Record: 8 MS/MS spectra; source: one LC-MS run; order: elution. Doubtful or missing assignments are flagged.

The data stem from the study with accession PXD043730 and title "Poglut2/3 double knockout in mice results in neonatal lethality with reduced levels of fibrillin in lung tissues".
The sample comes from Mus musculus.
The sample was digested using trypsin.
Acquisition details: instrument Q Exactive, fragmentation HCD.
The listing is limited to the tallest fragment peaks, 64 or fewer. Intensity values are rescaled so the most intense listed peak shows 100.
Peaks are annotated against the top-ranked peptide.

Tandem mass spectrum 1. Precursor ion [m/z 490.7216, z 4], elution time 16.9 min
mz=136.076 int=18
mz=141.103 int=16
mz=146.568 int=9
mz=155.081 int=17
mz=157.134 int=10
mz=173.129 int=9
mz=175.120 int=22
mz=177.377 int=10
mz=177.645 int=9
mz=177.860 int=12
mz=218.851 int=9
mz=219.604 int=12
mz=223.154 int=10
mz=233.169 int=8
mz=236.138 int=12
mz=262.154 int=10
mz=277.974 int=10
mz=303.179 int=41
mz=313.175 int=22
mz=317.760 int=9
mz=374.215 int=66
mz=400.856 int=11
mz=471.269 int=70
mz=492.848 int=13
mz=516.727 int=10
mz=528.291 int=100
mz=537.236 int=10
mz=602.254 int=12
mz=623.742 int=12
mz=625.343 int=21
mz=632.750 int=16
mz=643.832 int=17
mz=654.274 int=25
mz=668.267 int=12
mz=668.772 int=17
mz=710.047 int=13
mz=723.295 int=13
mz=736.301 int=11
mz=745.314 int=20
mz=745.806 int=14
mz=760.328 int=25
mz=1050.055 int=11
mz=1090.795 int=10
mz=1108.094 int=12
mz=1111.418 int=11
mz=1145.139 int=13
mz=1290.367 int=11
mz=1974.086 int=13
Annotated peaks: none
Best match: unidentified

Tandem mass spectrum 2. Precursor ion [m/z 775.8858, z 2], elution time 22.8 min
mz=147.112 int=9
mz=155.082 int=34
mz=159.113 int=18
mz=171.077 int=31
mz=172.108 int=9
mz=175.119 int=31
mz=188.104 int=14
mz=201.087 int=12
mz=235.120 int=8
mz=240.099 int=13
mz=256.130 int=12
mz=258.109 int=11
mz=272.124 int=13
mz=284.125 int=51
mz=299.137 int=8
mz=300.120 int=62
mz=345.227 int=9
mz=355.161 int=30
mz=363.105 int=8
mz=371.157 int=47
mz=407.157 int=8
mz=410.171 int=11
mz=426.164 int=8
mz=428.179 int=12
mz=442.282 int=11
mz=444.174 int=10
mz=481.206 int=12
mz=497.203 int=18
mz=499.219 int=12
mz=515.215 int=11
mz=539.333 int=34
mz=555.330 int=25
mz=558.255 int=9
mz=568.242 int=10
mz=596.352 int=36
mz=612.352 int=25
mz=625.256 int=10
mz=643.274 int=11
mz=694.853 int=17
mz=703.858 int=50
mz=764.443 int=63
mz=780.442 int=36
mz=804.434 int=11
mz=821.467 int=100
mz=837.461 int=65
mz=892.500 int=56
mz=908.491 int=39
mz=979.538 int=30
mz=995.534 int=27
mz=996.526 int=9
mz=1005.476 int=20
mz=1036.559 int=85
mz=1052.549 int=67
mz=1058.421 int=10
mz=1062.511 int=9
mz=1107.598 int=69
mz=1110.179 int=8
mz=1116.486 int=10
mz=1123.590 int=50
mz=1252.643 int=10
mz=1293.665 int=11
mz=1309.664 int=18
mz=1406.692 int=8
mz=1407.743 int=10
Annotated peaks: {"175.119": "y1 +R", "345.227": "y3 +GL", "555.330": "y5 +PP[Oxidation]", "612.352": "y6 +G", "780.442": "y8 +PA", "837.461": "y9 +G", "908.491": "y10 +A", "995.534": "y11 +S", "1052.549": "y12 +G", "1123.590": "y13 +A", "1252.643": "y14 +E", "1309.664": "y15 +G", "1406.692": "y16 +P", "703.858": "y16^2", "299.137": "b4", "428.179": "b5 +E", "499.219": "b6 +A", "643.274": "b8 +GS", "694.853": "y16-H2O^2", "410.171": "b5-H2O", "481.206": "b6-H2O", "625.256": "b8-H2O", "240.099": "internal GEA-H2O", "258.109": "internal GEA", "284.125": "internal PGE", "355.161": "internal PGEA", "371.157": "internal SPGE"}
Best match: GSPGEAGSAGPAGPP[Oxidation]GLR [0.40] or GSPGEAGSAGP[Oxidation]AGPPGLR [0.10] or GSPGEAGSAGPAGP[Oxidation]PGLR [0.10] or GSP[Oxidation]GEAGSAGPAGPPGLR [0.10] or something unlisted [0.30]
Localization is not certain.

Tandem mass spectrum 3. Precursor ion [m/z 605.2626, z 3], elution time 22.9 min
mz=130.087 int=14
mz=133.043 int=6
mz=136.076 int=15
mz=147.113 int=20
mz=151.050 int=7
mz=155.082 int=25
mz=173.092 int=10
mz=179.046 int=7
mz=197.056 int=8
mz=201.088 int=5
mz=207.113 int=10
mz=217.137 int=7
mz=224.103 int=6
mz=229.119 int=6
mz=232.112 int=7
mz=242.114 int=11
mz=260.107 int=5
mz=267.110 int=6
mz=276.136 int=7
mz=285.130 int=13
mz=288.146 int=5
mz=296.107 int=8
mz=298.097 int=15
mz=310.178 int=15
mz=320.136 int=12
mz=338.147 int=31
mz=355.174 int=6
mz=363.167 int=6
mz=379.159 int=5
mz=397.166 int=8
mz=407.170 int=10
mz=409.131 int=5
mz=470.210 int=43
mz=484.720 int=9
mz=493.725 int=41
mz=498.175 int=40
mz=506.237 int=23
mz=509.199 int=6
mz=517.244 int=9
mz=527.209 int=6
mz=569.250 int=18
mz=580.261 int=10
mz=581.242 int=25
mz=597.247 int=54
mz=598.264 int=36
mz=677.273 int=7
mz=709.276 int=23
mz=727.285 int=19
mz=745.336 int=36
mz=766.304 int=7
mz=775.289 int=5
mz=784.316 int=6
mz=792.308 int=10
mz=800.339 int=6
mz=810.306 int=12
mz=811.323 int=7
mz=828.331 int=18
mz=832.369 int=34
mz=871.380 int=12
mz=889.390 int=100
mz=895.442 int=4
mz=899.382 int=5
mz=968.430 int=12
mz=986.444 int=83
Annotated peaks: none
Best match: none found

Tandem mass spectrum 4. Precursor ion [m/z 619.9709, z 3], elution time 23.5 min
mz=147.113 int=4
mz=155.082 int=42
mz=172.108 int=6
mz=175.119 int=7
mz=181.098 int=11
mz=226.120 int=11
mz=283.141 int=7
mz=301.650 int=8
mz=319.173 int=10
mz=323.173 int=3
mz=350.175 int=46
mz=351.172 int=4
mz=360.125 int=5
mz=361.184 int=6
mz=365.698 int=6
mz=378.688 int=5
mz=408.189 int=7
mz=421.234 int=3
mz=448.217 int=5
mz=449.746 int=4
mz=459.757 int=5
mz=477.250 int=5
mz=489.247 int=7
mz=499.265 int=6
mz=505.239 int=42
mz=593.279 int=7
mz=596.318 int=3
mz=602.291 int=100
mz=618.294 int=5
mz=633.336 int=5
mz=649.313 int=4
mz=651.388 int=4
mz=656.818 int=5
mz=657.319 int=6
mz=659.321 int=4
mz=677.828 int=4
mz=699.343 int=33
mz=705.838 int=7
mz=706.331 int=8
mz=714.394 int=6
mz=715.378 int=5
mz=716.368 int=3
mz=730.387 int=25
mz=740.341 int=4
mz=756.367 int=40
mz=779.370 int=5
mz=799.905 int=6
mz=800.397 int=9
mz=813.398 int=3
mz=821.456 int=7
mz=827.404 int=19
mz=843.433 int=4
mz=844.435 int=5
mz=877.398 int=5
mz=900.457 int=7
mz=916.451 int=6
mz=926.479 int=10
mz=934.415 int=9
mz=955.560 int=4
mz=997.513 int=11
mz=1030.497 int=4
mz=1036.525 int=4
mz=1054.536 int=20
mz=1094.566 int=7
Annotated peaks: {"175.119": "y1 +R", "319.173": "y3 +SG", "448.217": "y4 +E", "505.239": "y5 +G", "602.291": "y6 +P", "301.650": "y6^2", "699.343": "y7 +P", "350.175": "y7^2", "756.367": "y8 +G", "378.688": "y8^2", "827.404": "y9 +A", "997.513": "y11 +GL", "499.265": "y11^2", "1094.566": "y12 +P", "596.318": "y13^2 +P", "155.082": "internal GP", "226.120": "internal AGP", "323.173": "internal AGPP"}
Best match: [Carbamidomethyl]-GPP[Oxidation]GPMGPPGLAGPPGESGR [0.50] or [Carbamidomethyl]-GPPGPM[Oxidation]GPPGLAGPPGESGR [0.10] or something unlisted [0.40]
Localization is not certain.

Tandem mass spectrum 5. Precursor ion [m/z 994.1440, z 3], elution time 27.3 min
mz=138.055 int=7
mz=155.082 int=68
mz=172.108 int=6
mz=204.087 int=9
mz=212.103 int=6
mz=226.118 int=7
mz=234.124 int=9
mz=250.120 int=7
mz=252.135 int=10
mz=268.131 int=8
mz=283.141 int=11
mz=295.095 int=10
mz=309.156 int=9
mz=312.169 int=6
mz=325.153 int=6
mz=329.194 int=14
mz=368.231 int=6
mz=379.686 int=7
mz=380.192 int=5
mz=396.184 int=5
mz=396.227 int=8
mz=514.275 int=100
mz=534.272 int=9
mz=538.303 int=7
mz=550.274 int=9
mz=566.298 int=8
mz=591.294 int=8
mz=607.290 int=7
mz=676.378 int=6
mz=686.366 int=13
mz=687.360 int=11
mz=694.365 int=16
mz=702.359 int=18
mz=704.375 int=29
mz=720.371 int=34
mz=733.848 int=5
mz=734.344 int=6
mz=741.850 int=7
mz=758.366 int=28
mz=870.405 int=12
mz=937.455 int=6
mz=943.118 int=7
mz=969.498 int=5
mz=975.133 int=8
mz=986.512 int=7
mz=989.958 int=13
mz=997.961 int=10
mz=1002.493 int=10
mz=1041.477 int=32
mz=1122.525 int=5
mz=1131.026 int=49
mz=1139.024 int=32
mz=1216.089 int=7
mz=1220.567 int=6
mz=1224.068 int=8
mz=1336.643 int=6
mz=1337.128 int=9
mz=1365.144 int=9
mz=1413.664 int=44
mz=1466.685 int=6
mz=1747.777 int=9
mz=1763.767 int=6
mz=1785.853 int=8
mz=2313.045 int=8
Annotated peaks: none
Best match: no reliable match

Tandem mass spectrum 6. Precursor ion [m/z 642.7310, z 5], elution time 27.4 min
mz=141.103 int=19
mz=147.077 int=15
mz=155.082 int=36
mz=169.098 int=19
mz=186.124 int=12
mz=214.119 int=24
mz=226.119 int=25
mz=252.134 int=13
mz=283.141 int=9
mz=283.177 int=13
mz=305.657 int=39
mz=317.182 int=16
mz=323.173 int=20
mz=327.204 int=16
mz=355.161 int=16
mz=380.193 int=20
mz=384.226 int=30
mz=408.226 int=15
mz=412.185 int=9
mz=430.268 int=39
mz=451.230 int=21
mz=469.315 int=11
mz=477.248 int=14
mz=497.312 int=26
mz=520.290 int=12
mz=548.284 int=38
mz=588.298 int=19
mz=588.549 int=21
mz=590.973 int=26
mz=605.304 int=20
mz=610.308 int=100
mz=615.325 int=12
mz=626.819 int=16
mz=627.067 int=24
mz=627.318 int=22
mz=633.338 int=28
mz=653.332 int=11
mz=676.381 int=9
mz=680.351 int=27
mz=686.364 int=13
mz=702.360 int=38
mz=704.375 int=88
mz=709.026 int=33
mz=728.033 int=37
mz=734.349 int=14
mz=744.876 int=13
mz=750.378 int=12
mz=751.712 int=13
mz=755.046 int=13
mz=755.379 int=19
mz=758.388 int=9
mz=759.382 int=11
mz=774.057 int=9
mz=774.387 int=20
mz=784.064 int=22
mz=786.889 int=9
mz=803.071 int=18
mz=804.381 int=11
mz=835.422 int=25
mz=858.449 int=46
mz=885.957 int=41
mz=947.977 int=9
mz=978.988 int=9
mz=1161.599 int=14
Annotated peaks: {"610.308": "y6", "305.657": "y6^2", "680.351": "y14^2", "744.876": "y15^2 +E", "885.957": "y18^2 +PGK", "590.973": "y18^3", "978.988": "y20^2 +GE", "709.026": "y22^3 +PA", "728.033": "y23^3 +G", "751.712": "y24^3 +A", "784.064": "y25^3 +P", "803.071": "y26^3 +G", "835.422": "y27^3 +P", "408.226": "b5", "633.338": "b8 +PAG", "704.375": "b9 +A", "858.449": "b11 +PG", "615.325": "b8-H2O", "686.364": "b9-H2O", "676.381": "a9", "141.103": "internal PA-CO", "155.082": "internal GP", "169.098": "internal PA", "186.124": "internal GK", "226.119": "internal GPA", "252.134": "internal GPP", "283.141": "internal GPAG", "283.177": "internal PGK", "323.173": "internal PGPA", "355.161": "internal PAGE", "380.193": "internal PGPAG", "451.230": "internal PGPAGA", "477.248": "internal PPGPAG"}
Best match: VGPPGPAGAPGPAGPAGEPGKEGPPGLRGDPGSHGR picked at isotope +2 [0.90]
Theoretical neutral mass: 3206.5970 Da | Matched intensity: 60% | Bond coverage: 13 of 35 | Species: Mus musculus

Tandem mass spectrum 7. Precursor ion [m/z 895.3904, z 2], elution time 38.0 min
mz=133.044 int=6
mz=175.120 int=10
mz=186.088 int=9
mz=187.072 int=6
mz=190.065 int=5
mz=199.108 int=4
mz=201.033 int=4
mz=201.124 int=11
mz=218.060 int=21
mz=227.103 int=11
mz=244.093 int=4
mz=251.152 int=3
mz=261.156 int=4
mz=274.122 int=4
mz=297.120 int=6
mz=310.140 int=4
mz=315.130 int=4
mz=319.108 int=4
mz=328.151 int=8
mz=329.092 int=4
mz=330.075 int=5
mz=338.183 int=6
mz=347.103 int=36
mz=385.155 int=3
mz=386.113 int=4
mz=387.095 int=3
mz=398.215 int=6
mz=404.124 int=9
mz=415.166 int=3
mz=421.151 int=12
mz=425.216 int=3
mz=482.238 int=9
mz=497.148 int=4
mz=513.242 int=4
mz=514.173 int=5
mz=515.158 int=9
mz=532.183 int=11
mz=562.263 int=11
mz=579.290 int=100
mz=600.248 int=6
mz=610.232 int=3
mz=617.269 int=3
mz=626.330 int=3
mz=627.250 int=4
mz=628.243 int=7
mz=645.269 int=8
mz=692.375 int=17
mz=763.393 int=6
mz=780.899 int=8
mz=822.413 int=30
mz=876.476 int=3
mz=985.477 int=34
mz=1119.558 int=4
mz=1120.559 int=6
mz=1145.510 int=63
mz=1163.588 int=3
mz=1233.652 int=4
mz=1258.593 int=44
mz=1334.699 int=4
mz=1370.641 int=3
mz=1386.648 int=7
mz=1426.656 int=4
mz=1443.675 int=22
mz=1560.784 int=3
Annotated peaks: none
Best match: none found

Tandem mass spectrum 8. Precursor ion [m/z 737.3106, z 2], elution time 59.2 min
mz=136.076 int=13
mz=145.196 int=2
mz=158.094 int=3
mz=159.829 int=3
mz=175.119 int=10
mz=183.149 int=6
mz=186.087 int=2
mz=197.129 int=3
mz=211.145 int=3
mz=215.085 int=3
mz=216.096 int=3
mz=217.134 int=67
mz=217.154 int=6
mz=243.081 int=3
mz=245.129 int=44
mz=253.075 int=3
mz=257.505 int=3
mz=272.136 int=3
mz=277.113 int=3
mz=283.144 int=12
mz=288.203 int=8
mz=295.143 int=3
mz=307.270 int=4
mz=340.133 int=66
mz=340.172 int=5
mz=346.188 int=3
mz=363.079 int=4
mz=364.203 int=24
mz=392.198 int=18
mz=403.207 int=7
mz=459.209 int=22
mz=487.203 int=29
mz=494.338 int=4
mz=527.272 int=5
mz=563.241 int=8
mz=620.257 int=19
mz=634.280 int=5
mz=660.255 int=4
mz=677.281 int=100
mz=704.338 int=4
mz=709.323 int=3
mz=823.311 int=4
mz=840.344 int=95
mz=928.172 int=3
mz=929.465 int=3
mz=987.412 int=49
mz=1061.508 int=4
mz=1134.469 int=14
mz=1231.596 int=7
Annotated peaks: {"175.119": "y1 +R", "346.188": "y3 +GN", "403.207": "y4 +G", "563.241": "y5 +C[Carbamidomethyl]", "620.257": "y6 +G", "677.281": "y7 +G", "840.344": "y8 +Y", "987.412": "y9 +F", "1134.469": "y10 +F", "243.081": "b2 +C[Pyro-carbamidomethyl]V", "340.133": "b3 +P", "487.203": "b4 +F", "634.280": "b5 +F", "158.094": "y1-NH3", "272.136": "y2-NH3", "660.255": "y7-NH3", "823.311": "y8-NH3", "215.085": "a2", "459.209": "a4", "197.129": "internal VP", "217.134": "internal PF-CO", "245.129": "internal PF", "295.143": "internal FF", "392.198": "internal PFF", "136.076": "Y immonium"}
Best match: C[Pyro-carbamidomethyl]VPFFYGGC[Carbamidomethyl]GGNR [0.75] or something unlisted [0.25]